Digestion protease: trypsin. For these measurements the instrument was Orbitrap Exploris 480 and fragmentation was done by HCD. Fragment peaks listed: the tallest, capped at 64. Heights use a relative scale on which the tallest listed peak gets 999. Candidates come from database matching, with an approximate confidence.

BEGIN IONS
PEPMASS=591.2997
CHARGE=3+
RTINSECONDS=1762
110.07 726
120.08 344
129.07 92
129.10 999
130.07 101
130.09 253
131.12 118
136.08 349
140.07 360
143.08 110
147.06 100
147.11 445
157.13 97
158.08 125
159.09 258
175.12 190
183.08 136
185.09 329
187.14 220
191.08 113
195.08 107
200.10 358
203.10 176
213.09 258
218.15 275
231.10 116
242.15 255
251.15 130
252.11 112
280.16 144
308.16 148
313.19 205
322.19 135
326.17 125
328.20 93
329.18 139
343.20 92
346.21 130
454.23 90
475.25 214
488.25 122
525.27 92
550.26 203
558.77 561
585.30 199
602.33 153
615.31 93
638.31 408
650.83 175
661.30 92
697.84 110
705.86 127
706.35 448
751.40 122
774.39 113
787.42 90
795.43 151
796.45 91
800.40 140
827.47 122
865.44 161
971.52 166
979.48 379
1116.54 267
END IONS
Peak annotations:
  147.11 y1 +K
  218.15 y2 +A
  346.21 y3 +Q
  475.25 y4 +E
  638.31 y5 +Y
  751.40 y6 +L
  865.44 y7 +N
  979.48 y8 +N
  1116.54 y9 +H
  558.77 y9^2
  615.31 y10^2 +I
  650.83 y11^2 +A
  231.10 b2 +ET
  129.10 y1-H2O
  130.09 y1-NH3
  328.20 y3-H2O
  329.18 y3-NH3
  550.26 y9-NH3^2
  705.86 y12-H2O^2
  706.35 y12-NH3^2
  213.09 b2-H2O
  326.17 b3-H2O
  525.27 b5-H2O
  203.10 a2
  585.30 p-H2O^3
  200.10 int QA
  242.15 int LQ
  251.15 int IH
  252.11 int HN
  313.19 int LQA
  322.19 int AIH
  343.20 int TLQ
  110.07 imm. H
  136.08 imm. Y
Peptide matches:
- ETLQAIHNNLYEQAK | 99%
Modifications: none
Mass error: -7.2 ppm
Neutral mass: 1770.877 Da
Order not fixed by the main ion series: E1-T2, L3-Q4